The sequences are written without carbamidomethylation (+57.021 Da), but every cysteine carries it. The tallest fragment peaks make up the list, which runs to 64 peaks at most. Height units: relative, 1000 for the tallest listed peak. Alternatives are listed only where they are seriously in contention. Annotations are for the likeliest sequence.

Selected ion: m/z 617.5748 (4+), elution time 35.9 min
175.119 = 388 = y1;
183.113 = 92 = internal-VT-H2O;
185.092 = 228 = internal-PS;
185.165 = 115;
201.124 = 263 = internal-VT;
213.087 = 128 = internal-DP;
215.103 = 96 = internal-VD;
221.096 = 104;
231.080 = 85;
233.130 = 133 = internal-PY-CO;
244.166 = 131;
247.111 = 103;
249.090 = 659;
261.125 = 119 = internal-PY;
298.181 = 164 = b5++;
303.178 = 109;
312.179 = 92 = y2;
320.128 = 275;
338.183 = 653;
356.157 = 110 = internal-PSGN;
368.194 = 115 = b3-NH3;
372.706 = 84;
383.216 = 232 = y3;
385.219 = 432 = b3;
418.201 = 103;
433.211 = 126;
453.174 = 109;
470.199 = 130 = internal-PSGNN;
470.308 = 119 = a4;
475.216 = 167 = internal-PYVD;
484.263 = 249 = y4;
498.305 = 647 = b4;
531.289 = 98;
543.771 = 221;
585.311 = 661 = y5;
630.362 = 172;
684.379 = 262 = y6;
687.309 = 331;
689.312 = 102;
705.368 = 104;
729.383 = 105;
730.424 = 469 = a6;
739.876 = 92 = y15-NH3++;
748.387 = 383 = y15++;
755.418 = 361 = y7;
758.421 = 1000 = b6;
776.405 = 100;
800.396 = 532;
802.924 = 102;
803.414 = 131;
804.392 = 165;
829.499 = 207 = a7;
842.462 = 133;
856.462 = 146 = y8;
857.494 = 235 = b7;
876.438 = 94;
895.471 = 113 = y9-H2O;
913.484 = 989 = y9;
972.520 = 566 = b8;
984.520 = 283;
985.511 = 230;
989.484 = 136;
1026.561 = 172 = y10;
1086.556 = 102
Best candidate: IRDIPYVDPSGNNLGTAVTTAHR
Confidence in the match: firm, 99%
Modifications: none; Formula: C106H171N33O35; Precursor error: +3.5 ppm; Cleavages seen: 16 of 22; Protein: Collagen alpha-1(VII) chain (Col7a1, Q63870); Location: 1122-1144; Species: Mus musculus

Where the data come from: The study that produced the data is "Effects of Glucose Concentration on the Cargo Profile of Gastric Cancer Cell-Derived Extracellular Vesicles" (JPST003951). Sampled organism(s): Mus musculus. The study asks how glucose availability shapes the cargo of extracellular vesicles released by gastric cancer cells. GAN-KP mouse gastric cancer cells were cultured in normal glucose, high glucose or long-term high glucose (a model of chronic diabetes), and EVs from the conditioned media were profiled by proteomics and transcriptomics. Proteins were digested with trypsin. Instrument | Q Exactive.